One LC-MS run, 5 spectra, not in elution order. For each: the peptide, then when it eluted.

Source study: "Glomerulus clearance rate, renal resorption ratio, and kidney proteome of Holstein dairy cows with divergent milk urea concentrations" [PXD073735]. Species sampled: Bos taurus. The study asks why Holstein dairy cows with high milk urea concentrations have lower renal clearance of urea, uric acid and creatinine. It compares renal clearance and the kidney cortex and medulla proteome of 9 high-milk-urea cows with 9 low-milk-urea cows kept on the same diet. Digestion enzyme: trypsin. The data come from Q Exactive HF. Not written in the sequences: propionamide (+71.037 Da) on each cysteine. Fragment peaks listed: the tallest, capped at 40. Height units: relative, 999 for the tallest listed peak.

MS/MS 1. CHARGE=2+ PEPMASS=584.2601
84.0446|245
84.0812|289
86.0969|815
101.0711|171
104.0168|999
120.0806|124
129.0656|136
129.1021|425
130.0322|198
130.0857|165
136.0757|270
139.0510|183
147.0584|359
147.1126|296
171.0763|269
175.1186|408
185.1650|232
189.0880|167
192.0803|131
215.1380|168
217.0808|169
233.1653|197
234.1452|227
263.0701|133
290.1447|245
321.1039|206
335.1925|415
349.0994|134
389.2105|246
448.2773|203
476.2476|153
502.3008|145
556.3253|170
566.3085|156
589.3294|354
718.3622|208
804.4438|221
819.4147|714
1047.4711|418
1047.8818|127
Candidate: CCTESLVN[Deamidated]R (very strong)
What each peak is: 175.1186 y1 | 290.1447 y2 | 389.2105 y3 | 502.3008 y4 | 589.3294 y5 | 718.3622 y6 | 819.4147 y7 | 349.0994 b2 | 147.0584 a1 | 321.1039 a2 | 84.0446 E-H2O immonium | 86.0969 L/I immonium
Elution time: 27.6 minutes

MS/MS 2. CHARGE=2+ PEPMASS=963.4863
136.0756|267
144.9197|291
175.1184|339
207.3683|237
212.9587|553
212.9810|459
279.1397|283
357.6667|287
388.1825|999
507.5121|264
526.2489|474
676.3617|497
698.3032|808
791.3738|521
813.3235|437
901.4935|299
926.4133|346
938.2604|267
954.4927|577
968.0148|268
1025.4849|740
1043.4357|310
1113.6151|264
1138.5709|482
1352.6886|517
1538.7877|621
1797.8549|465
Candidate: KSGN[Deamidated]SVTLLVLDGDSYEK (strong)
What each peak is: 526.2489 y4 | 698.3032 y6 | 813.3235 y7 | 926.4133 y8 | 1025.4849 y9 | 1138.5709 y10 | 1352.6886 y12 | 1538.7877 y14 | 1797.8549 y17 | 388.1825 b4 | 901.4935 b9 | 954.4927 prec-H2O++ | 136.0756 Y immonium
Elution time: 64.3 minutes

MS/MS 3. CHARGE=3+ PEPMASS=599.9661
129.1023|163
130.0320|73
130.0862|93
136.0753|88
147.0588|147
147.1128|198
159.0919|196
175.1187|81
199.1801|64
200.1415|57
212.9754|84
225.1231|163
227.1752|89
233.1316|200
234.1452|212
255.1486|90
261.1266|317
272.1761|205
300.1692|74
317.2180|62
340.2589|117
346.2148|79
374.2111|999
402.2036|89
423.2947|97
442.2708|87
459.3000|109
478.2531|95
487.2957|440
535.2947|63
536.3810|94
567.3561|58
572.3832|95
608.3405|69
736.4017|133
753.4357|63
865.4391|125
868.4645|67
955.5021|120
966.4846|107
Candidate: WLSGLTCTEQNFISK (very strong)
What each peak is: 147.1128 y1 | 234.1452 y2 | 608.3405 y5 | 736.4017 y6 | 865.4391 y7 | 966.4846 y8 | 300.1692 b2 | 129.1023 y1-H2O | 130.0862 y1-NH3 | 272.1761 a2 | 159.0919 W immonium
Elution time: 65.3 minutes

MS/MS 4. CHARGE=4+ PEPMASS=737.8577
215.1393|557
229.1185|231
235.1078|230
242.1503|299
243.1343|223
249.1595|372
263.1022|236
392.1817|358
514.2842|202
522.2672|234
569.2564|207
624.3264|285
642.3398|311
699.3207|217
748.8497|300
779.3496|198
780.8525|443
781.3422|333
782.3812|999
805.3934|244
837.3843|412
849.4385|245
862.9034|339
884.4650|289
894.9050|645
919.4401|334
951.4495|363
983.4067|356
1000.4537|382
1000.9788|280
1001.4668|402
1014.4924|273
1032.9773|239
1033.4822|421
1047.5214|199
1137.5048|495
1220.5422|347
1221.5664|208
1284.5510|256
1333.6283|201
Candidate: TLADLQLEYLDLYLM[Oxidation]HW[Dioxidation]PYAFER (strong)
What each peak is: 522.2672 y4 | 782.3812 y6 | 1000.4537 y7 | 1137.5048 y8 | 569.2564 y8++ | 1284.5510 y9 | 699.3207 y10++ | 780.8525 y11++ | 837.3843 y12++ | 894.9050 y13++ | 951.4495 y14++ | 1032.9773 y15++ | 215.1393 b2 | 514.2842 b5 | 642.3398 b6 | 884.4650 b8 | 1047.5214 b9 | 983.4067 y7-NH3 | 1220.5422 y9-CH4SO | 1333.6283 y10-CH4SO | 748.8497 y11-CH4SO++ | 805.3934 y12-CH4SO++ | 862.9034 y13-CH4SO++ | 1000.9788 y15-CH4SO++ | 624.3264 b6-H2O | 229.1185 DL internal | 235.1078 YA internal | 242.1503 LQ internal | 243.1343 LE internal | 392.1817 YLD internal | 1033.4822 y15++ 13C
Elution time: 84.7 minutes

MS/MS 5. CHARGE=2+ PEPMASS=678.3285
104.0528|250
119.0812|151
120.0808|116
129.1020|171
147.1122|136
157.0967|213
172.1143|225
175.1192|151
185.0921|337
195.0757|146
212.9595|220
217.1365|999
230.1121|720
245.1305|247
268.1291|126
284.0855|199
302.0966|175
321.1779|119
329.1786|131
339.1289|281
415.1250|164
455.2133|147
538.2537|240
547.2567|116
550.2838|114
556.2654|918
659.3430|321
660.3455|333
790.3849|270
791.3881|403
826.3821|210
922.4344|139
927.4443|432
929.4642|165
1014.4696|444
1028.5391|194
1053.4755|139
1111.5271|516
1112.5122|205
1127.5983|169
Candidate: MLPSTFETQSSK (very strong)
What each peak is: 147.1122 y1 | 321.1779 y3 | 550.2838 y5 | 826.3821 y7 | 927.4443 y8 | 1014.4696 y9 | 1111.5271 y10 | 556.2654 y10++ | 245.1305 b2 | 129.1020 y1-H2O | 455.2133 y8-H2O++ | 547.2567 y10-H2O++ | 217.1365 a2 | 157.0967 PS-CO internal | 185.0921 PS internal | 230.1121 TQ internal | 104.0528 M immonium | 120.0808 F immonium
Elution time: 41.8 minutes